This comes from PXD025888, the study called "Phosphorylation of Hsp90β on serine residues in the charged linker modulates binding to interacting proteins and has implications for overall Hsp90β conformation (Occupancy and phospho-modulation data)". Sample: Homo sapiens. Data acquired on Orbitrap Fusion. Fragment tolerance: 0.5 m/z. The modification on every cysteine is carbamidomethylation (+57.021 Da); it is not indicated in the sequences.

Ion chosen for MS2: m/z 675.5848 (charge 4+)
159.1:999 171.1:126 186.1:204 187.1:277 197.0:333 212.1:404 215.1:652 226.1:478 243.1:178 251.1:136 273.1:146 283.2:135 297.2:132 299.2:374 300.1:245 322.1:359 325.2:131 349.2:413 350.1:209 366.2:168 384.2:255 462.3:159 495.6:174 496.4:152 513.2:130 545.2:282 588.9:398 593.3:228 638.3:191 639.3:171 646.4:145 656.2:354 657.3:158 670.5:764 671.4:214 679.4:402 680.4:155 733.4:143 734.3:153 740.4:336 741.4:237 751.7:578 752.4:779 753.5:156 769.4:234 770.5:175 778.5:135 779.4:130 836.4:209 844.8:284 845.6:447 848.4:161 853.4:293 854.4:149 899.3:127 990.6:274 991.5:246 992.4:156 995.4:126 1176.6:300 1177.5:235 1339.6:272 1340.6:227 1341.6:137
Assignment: ELPQGTSGQLWYYGEHLFMLHGK[Label:13C(6)15N(2)]
Estimated confidence: 99%
Calculated monoisotopic mass: 2698.3093 Da | Precursor mass error: +0.3 ppm | Matched intensity: 45% | From protein: Nucleolar protein 11 (NOL11, Q9H8H0) | Position in protein: 302-324 | Order not fixed by the main ion series: E1-L2, P3-L10, G14-E15, G22-K23
Identified fragments: 159.1 [imm. W] | 212.1 [y2] | 215.1 [a2] | 243.1 [b2] | 297.2 [y5++] | 322.1 [b3-H2O] | 349.2 [y3] | 462.3 [y4] | 588.9 [y10++] | 593.3 [y5] | 670.5 [y11++] | 740.4 [y6] | 751.7 [y12++] | 844.8 [y13++] | 853.4 [y7] | 854.4 [y7 13C] | 990.6 [y8] | 1176.6 [y10] | 1177.5 [y10 13C] | 1339.6 [y11] | 1340.6 [y11 13C]